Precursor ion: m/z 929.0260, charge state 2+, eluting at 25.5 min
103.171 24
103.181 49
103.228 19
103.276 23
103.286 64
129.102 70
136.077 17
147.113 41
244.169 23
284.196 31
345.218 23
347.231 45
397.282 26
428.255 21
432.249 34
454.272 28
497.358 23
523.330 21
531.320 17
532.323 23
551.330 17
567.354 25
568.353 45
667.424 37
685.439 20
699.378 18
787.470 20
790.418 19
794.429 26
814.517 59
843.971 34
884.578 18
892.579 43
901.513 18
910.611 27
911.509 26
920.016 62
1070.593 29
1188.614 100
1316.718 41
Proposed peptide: GIVGTLKGTENPETISIK
Assignment confidence: high
Precursor error: +6.4 ppm
Share of listed intensity explained: 43%
Cleavages seen: 10 of 17
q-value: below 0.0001
Protein match: ATP/GTP-binding site motif A (P-loop):Molybdopterin-guanine dinucleotide biosynthesis protein (mobB, Q6LXB1)
Location: 208-225
Protein's organism: Methanococcus maripaludis
Precursor neutral mass: 1856.037 Da
Order taken from the database: G1-I2, G4-T5, G8-E10, P12-T14, S16-I17
Peaks accounted for:
y11: 1188.61
y1-H2O: 129.10
precursor-H2O++: 920.02
y3: 347.23
y12: 1316.72
y1: 147.11
y16++: 843.97
b11: 1070.59
y15++: 794.43
b5: 428.26
b6-H2O: 523.33
y7: 787.47
b16-H2O++: 790.42
b14++: 699.38
y8: 901.51

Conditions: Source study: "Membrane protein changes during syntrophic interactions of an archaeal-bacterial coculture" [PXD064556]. Species listed for the study: Nitratidesulfovibrio vulgaris str. Hildenborough and Methanococcus maripaludis S2. Digestion protease: trypsin. Acquired on Orbitrap Exploris 480 with HCD.